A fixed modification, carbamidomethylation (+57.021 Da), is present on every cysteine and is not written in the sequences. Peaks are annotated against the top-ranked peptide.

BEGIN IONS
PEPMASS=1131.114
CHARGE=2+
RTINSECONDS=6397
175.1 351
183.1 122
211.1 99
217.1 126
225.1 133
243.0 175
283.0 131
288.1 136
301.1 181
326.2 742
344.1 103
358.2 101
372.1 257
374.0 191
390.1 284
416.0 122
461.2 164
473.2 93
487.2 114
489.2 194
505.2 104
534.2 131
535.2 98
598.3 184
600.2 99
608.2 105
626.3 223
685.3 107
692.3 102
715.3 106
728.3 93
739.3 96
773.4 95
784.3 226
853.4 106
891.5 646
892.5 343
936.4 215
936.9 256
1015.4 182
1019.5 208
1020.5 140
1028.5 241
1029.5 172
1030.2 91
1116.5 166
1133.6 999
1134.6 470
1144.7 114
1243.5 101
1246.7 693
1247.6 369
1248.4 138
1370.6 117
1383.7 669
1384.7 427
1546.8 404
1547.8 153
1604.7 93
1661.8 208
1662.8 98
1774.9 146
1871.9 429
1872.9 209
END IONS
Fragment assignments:
| m/z | ion |
|---|---|
| 175.1 | y1 |
| 225.1 | b2-H2O |
| 243.0 | b2 |
| 288.1 | y2 |
| 372.1 | b3-H2O |
| 390.1 | b3 |
| 487.2 | b4 |
| 534.2 | y4 |
| 600.2 | b5 |
| 692.3 | y11++ |
| 715.3 | b6 |
| 891.5 | y7 |
| 892.5 | y7 isotope |
| 936.4 | y15++ |
| 1015.4 | b8 |
| 1019.5 | y8 |
| 1020.5 | y8 isotope |
| 1133.6 | y9 |
| 1134.6 | y9 isotope |
| 1246.7 | y10 |
| 1247.6 | y10 isotope |
| 1370.6 | b11 |
| 1383.7 | y11 |
| 1384.7 | y11 isotope |
| 1546.8 | y12 |
| 1547.8 | y12 isotope |
| 1661.8 | y13 |
| 1662.8 | y13 isotope |
| 1774.9 | y14 |
| 1871.9 | y15 |
| 1872.9 | y15 isotope |
Sequences that fit: {"[Formyl]-LTFPLDYHLNQPFIFVLR": 0.65, "[Formyl]-LTFPLDYHLNQPFLFVLR": 0.15, "other": 0.20}
Observed mass: 2260.213 Da

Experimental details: Enzymatic digestion was performed using trypsin. Fragmentation: HCD. Low-resolution MS/MS; allow 0.5 m/z on fragment masses.